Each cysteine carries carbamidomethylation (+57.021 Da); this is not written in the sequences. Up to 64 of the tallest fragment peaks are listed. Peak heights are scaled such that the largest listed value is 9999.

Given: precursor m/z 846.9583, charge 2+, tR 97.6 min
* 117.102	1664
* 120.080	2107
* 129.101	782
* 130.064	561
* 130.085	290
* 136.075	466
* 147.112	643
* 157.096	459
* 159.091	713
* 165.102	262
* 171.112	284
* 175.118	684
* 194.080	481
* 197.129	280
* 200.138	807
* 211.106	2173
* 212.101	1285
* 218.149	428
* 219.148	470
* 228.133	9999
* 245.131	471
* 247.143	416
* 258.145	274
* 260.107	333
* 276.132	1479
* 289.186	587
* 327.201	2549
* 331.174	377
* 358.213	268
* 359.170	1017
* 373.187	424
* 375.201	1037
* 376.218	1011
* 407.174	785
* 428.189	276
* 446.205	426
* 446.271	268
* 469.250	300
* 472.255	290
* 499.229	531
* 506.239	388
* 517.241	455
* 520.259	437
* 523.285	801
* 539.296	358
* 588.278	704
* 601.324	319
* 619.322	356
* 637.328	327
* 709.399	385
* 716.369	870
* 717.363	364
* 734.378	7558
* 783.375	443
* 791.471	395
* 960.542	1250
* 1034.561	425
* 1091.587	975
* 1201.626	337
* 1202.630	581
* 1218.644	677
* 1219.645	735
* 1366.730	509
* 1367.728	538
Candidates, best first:
  VQVFQMLLPNFSAAK, probability 0.99
PTMs: none; Molecular formula: C79H125N19O20S; Theoretical neutral mass: 1691.9069 Da; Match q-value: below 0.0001; From protein: peptidylprolyl isomerase (NITMOv2_4628, A0A0K2GJH1); Order not fixed by the main ion series: V1-Q2
What each peak is: {"147.112": "y1", "218.149": "y2", "289.186": "y3", "376.218": "y4", "523.285": "y5", "637.328": "y6", "734.378": "y7", "960.542": "y9", "1091.587": "y10", "1219.645": "y11", "228.133": "b2", "327.201": "b3", "129.101": "y1-H2O", "130.085": "y1-NH3", "619.322": "y6-H2O", "716.369": "y7-H2O", "1201.626": "y11-H2O", "601.324": "y11-H2O(2+)", "211.106": "b2-NH3", "200.138": "a2", "212.101": "PN internal", "219.148": "VF-CO internal", "245.131": "ML internal", "247.143": "VF internal", "260.107": "QM internal", "276.132": "FQ internal", "358.213": "MLL internal", "359.170": "PNF internal", "373.187": "QML internal", "375.201": "QVF internal", "407.174": "FQM internal", "446.205": "PNFS internal", "472.255": "LPNF internal", "506.239": "VFQM internal", "517.241": "PNFSA internal", "520.259": "FQML internal", "588.278": "PNFSAA internal", "120.080": "immonium F"}
Looks chimeric with: RIPGDAVPLDWTPNTDGYLGILR/3 at m/z 847.11, with y1 175.118, b7 709.399, y7 791.471, b10 1034.561, y11 1218.644

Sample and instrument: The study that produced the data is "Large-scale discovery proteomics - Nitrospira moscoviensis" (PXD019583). The sample was prepared from Nitrospira moscoviensis. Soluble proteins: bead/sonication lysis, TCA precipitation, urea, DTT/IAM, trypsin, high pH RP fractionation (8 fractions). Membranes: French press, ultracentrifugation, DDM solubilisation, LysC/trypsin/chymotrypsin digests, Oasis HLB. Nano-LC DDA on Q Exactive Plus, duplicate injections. Sample conditions: run type: fraction series; strain: M-1; genome: NZ_CP011801.1; material: cells; medium: NOB mineral salts medium with nitrite; setting: membrane bioreactor, steady state; extract: soluble protein fraction, high pH reversed-phase fractionated; fraction: high pH fraction 8. Proteolysis was carried out with trypsin.